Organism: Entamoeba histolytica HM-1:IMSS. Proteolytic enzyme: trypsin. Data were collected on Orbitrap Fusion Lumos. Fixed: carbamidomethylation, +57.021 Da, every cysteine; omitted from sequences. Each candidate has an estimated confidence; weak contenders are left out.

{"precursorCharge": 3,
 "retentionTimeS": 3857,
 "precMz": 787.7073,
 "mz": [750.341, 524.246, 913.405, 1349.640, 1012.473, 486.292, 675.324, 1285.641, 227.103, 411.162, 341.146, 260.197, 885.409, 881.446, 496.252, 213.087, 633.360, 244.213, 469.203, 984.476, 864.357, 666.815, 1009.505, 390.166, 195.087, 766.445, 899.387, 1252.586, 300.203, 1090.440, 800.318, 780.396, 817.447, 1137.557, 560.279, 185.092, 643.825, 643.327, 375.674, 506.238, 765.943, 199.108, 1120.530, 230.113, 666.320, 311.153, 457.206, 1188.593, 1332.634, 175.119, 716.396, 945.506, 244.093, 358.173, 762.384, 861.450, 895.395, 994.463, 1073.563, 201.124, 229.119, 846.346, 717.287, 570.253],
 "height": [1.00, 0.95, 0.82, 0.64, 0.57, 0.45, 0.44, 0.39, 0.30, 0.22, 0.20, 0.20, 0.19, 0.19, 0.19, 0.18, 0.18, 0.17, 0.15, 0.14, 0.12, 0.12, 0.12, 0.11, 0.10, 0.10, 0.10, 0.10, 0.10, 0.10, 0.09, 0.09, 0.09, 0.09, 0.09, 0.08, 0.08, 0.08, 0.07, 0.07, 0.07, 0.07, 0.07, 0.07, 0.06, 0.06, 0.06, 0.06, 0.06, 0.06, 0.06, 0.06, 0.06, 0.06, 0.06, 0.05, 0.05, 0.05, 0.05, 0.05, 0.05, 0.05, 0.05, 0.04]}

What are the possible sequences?
HGSEIPEYVPDQQTM(ox)FPELK, probability 0.99

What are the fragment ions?
- y2, 260.197
- y4, 486.292
- y5, 633.360
- y6, 780.396
- y7, 881.446
- y8, 1009.505
- y9, 1137.557
- y10, 1252.586
- y11, 1349.640
- y11 2+, 675.324
- b2, 195.087
- b4, 411.162
- b5, 524.246
- b6 2+, 311.153
- b7, 750.341
- b7 2+, 375.674
- b8, 913.405
- b8 2+, 457.206
- b9, 1012.473
- y6-CH4SO, 716.396
- y6-H2O, 762.384
- y7-CH4SO, 817.447
- y8-CH4SO, 945.506
- y8-H2O 2+, 496.252
- y9-CH4SO, 1073.563
- y9-NH3, 1120.530
- y9-H2O 2+, 560.279
- y10-CH4SO, 1188.593
- y11-CH4SO, 1285.641
- y11-CH4SO 2+, 643.327
- y11-H2O 2+, 666.320
- y11-NH3 2+, 666.815
- b5-H2O, 506.238
- b8-H2O, 895.395
- b9-H2O, 994.463
- a8, 885.409
- a9, 984.476
- int. PD-CO, 185.092
- int. PE-CO, 199.108
- int. PD, 213.087
- int. PE, 227.103
- int. QT, 230.113
- int. DQ, 244.093
- int. PDQ, 341.146
- int. QQT, 358.173
- int. PEY, 390.166
- int. PDQQ, 469.203
- int. PDQQT, 570.253
- int. PDQQTM(ox), 717.287
- y11-CH4SO 2+ iso1, 643.825

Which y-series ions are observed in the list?
y2, y4, y5, y6, y7, y8, y9, y10 and y11.